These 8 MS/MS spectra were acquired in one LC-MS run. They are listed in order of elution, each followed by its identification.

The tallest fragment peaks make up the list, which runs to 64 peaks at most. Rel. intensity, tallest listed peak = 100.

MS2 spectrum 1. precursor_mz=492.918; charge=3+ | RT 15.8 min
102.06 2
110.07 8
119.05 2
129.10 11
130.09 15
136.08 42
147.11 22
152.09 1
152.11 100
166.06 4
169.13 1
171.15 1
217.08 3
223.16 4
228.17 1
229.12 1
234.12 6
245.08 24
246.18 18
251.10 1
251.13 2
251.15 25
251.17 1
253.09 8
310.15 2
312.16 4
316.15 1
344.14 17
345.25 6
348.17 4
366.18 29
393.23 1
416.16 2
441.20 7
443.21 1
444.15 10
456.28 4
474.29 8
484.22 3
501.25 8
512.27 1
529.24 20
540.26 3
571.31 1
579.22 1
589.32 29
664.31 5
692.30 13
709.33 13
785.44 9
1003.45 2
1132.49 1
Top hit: LHDYYK(+68.03)DEVVK
Assignment confidence: 0.99
Theoretical neutral mass: 1475.7296 Da; Cleavages seen: 9 of 10
Annotation: 147.11 is y(1); 246.18 is y(2); 345.25 is y(3); 474.29 is y(4); 589.32 is y(5); 785.44 is y(6); 393.23 is y(6)^2; 251.15 is b(2); 366.18 is b(3); 529.24 is b(4); 692.30 is b(5); 1003.45 is b(7); 1132.49 is b(8); 129.10 is y(1)-H2O; 130.09 is y(1)-NH3; 228.17 is y(2)-H2O; 456.28 is y(4)-H2O; 571.31 is y(5)-H2O; 348.17 is b(3)-H2O; 223.16 is a(2); 501.25 is a(4); 664.31 is a(5); 217.08 is int(DE-CO); 229.12 is int(EV); 245.08 is int(DE); 253.09 is int(HD); 312.16 is int(K(+68.03)D); 344.14 is int(DEV); 416.16 is int(HDY); 441.20 is int(K(+68.03)DE); 443.21 is int(DEVV); 579.22 is int(HDYY); 102.06 is immonium E; 110.07 is immonium H; 136.08 is immonium Y

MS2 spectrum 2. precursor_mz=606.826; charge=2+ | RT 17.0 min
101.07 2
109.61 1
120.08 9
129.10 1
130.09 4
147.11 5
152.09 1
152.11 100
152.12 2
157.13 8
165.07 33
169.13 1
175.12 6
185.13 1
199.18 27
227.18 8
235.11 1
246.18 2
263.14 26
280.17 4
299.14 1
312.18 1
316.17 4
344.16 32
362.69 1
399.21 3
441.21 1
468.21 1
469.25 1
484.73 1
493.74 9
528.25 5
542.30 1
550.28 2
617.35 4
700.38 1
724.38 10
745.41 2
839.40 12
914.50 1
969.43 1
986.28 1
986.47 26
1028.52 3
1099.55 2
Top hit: LIFDK(+68.03)ESHR
Assignment confidence: 0.90
Theoretical neutral mass: 1211.6299 Da; Cleavages seen: 8 of 8
Annotation: 175.12 is y(1); 312.18 is y(2); 399.21 is y(3); 528.25 is y(4); 724.38 is y(5); 362.69 is y(5)^2; 839.40 is y(6); 986.47 is y(7); 493.74 is y(7)^2; 1099.55 is y(8); 550.28 is y(8)^2; 227.18 is b(2); 484.73 is y(7)-H2O^2; 199.18 is a(2); 120.08 is immonium F

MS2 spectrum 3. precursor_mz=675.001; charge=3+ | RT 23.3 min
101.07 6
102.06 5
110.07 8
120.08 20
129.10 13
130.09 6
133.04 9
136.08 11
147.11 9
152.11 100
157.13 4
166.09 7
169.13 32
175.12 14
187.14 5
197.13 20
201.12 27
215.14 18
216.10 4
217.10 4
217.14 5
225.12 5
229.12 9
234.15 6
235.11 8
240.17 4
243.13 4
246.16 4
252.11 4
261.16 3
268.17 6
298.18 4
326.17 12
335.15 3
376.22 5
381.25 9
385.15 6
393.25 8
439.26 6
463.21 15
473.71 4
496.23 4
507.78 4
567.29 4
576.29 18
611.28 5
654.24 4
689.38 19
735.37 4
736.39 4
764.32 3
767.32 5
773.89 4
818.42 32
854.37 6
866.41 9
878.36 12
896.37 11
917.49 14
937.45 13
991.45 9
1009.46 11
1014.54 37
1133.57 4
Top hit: ELC(+57.02)QNHNIPVELIQC(+57.02)R
Assignment confidence: 0.99
Theoretical neutral mass: 2021.9775 Da; Cleavages seen: 10 of 15
Annotation: 175.12 is y(1); 335.15 is y(2); 463.21 is y(3); 576.29 is y(4); 689.38 is y(5); 818.42 is y(6); 917.49 is y(7); 1014.54 is y(8); 507.78 is y(8)^2; 243.13 is b(2); 896.37 is b(7); 1009.46 is b(8); 225.12 is b(2)-H2O; 385.15 is b(3)-H2O; 764.32 is b(6)-H2O; 878.36 is b(7)-H2O; 991.45 is b(8)-H2O; 496.23 is b(8)-H2O^2; 102.06 is a(1); 215.14 is a(2); 326.17 is int(PVE); 439.26 is int(IPVE); 101.07 is immonium Q; 110.07 is immonium H; 133.04 is immonium C(cam)

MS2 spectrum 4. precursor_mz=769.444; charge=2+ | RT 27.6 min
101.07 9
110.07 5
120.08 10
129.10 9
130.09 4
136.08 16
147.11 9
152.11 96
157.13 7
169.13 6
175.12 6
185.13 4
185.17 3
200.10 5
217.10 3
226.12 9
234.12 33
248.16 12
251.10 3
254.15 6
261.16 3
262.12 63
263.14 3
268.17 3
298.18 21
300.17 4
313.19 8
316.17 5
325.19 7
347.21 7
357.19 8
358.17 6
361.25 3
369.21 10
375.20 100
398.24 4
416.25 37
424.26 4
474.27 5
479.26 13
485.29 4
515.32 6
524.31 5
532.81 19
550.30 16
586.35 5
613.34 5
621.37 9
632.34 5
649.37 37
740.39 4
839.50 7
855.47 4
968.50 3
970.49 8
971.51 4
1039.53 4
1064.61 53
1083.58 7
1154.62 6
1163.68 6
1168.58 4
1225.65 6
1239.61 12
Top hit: NFLVPQGK(+68.03)AVPATK
Assignment confidence: 0.99
Theoretical neutral mass: 1536.8664 Da; Cleavages seen: 9 of 13
Annotation: 147.11 is y(1); 248.16 is y(2); 416.25 is y(4); 515.32 is y(5); 586.35 is y(6); 839.50 is y(8); 1064.61 is y(10); 532.81 is y(10)^2; 1163.68 is y(11); 262.12 is b(2); 375.20 is b(3); 474.27 is b(4); 129.10 is y(1)-H2O; 130.09 is y(1)-NH3; 398.24 is y(4)-H2O; 357.19 is b(3)-H2O; 358.17 is b(3)-NH3; 234.12 is a(2); 347.21 is a(3); 226.12 is int(PQ); 254.15 is int(GK(+68.03)); 261.16 is int(FL); 268.17 is int(K(+68.03)A); 325.19 is int(VPQ); 369.21 is int(VPAT); 424.26 is int(GK(+68.03)AV); 479.26 is int(PQGK(+68.03)); 550.30 is int(PQGK(+68.03)A); 649.37 is int(PQGK(+68.03)AV); 101.07 is immonium Q; 120.08 is immonium F

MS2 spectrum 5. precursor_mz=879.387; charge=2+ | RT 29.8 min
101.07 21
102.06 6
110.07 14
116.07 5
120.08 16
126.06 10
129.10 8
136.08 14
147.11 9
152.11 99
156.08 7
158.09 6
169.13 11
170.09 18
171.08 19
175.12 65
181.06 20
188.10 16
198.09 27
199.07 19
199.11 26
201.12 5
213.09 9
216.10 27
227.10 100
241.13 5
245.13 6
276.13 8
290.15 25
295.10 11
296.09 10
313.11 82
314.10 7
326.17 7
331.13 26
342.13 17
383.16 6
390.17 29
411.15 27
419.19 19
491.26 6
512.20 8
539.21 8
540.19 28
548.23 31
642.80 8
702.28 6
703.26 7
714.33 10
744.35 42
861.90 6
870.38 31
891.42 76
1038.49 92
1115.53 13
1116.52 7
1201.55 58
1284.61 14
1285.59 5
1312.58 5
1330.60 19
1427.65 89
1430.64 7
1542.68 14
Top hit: QSDPEYFFK(+68.03)EEDR
Assignment confidence: 0.99
Theoretical neutral mass: 1756.7580 Da; Cleavages seen: 11 of 12
Annotation: 175.12 is y(1); 290.15 is y(2); 419.19 is y(3); 548.23 is y(4); 744.35 is y(5); 891.42 is y(6); 1038.49 is y(7); 1201.55 is y(8); 1330.60 is y(9); 1427.65 is y(10); 714.33 is y(10)^2; 1542.68 is y(11); 216.10 is b(2); 331.13 is b(3); 158.09 is y(1)-NH3; 1312.58 is y(9)-H2O; 198.09 is b(2)-H2O; 199.07 is b(2)-NH3; 313.11 is b(3)-H2O; 314.10 is b(3)-NH3; 411.15 is b(4)-NH3; 539.21 is b(5)-H2O; 540.19 is b(5)-NH3; 702.28 is b(6)-H2O; 703.26 is b(6)-NH3; 101.07 is a(1); 188.10 is a(2); 870.38 is p-H2O^2; 199.11 is int(PE-CO); 213.09 is int(DP); 227.10 is int(PE); 326.17 is int(K(+68.03)E); 342.13 is int(DPE); 390.17 is int(PEY); 491.26 is int(FFK(+68.03)); 102.06 is immonium E; 120.08 is immonium F; 136.08 is immonium Y

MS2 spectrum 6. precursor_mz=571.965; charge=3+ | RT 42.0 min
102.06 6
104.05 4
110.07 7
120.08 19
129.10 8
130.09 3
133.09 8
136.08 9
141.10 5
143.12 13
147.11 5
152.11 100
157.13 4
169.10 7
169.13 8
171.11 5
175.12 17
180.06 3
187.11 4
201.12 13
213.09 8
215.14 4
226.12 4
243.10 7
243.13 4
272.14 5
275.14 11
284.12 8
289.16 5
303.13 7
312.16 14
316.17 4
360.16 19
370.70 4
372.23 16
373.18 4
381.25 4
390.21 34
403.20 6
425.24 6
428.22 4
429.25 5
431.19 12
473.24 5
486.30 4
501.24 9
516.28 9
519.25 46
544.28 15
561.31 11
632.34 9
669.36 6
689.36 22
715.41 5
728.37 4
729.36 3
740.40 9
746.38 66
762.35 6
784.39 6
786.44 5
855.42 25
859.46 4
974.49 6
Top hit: APDFLK(+68.03)DIGGLETNR
Assignment confidence: 0.99
Theoretical neutral mass: 1712.8733 Da; Cleavages seen: 13 of 14
Annotation: 175.12 is y(1); 289.16 is y(2); 390.21 is y(3); 519.25 is y(4); 632.34 is y(5); 689.36 is y(6); 746.38 is y(7); 859.46 is y(8); 974.49 is y(9); 169.10 is b(2); 284.12 is b(3); 431.19 is b(4); 544.28 is b(5); 740.40 is b(6); 370.70 is b(6)^2; 855.42 is b(7); 428.22 is b(7)^2; 272.14 is y(2)-NH3; 373.18 is y(3)-NH3; 501.24 is y(4)-H2O; 728.37 is y(7)-H2O; 729.36 is y(7)-NH3; 141.10 is a(2); 403.20 is a(4); 516.28 is a(5); 143.12 is int(IG-CO); 171.11 is int(IG); 213.09 is int(PD); 215.14 is int(LE-CO); 243.13 is int(LE); 312.16 is int(K(+68.03)D); 360.16 is int(PDF); 425.24 is int(LK(+68.03)D); 473.24 is int(PDFL); 669.36 is int(PDFLK(+68.03)); 784.39 is int(PDFLK(+68.03)D); 102.06 is immonium E; 120.08 is immonium F

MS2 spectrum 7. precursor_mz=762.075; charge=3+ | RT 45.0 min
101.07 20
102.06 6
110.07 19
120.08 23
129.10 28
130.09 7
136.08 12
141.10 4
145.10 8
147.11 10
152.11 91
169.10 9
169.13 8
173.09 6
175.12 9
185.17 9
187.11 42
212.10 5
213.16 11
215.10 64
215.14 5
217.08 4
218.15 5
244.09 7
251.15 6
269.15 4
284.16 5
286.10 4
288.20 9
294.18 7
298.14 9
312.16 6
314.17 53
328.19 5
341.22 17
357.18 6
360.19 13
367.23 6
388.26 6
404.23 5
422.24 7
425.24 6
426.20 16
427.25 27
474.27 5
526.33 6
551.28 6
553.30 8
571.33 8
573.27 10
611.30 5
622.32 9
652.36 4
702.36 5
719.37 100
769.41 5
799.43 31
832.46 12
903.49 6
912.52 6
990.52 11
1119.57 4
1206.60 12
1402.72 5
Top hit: DVVLVDAGLK(+68.03)SESAIPAEQFK
Assignment confidence: 0.99
Theoretical neutral mass: 2283.1998 Da; Cleavages seen: 17 of 20
Annotation: 147.11 is y(1); 294.18 is y(2); 422.24 is y(3); 551.28 is y(4); 622.32 is y(5); 719.37 is y(6); 360.19 is y(6)^2; 832.46 is y(7); 903.49 is y(8); 990.52 is y(9); 1119.57 is y(10); 1206.60 is y(11); 1402.72 is y(12); 215.10 is b(2); 314.17 is b(3); 427.25 is b(4); 526.33 is b(5); 769.41 is b(8); 129.10 is y(1)-H2O; 130.09 is y(1)-NH3; 404.23 is y(3)-H2O; 187.11 is a(2); 141.10 is int(PA-CO); 169.10 is int(PA); 185.17 is int(VL-CO); 213.16 is int(VL); 217.08 is int(SE); 244.09 is int(DAG); 284.16 is int(K(+68.03)S); 298.14 is int(PAE); 328.19 is int(LVD); 357.18 is int(DAGL); 367.23 is int(GLK(+68.03)); 426.20 is int(PAEQ); 573.27 is int(PAEQF); 101.07 is immonium Q; 102.06 is immonium E; 120.08 is immonium F

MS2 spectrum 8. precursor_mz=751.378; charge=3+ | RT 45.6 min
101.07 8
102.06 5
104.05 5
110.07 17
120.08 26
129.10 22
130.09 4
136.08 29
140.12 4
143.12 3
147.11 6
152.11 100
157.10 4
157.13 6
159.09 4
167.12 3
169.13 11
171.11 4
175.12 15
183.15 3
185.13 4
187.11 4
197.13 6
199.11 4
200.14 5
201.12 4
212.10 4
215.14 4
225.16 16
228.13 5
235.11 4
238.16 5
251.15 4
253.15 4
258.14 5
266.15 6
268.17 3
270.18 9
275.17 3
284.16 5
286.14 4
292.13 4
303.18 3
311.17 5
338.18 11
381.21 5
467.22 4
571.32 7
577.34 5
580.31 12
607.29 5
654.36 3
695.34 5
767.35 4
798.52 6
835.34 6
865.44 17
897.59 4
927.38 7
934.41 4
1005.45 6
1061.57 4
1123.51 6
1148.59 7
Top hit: AGYAEDEVVAVSK(+68.03)LGDIEYR
Assignment confidence: 0.99
Theoretical neutral mass: 2251.1008 Da; Cleavages seen: 12 of 19
Annotation: 175.12 is y(1); 338.18 is y(2); 467.22 is y(3); 580.31 is y(4); 695.34 is y(5); 865.44 is y(7); 1061.57 is y(8); 1148.59 is y(9); 292.13 is b(3); 835.34 is b(8); 934.41 is b(9); 1005.45 is b(10); 101.07 is a(2); 258.14 is int(AVS); 270.18 is int(VVA); 286.14 is int(LGD); 102.06 is immonium E; 136.08 is immonium Y

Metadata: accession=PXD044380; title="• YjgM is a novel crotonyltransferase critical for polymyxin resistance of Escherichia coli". Taxonomy: Escherichia coli. Recorded for this sample: material: whole-cell protein; genotype: wild type; extract: crotonyl-lysine peptide enrichment. Proteins were subjected to digestion with trypsin. For these measurements the instrument was Q Exactive and fragmentation was done by HCD.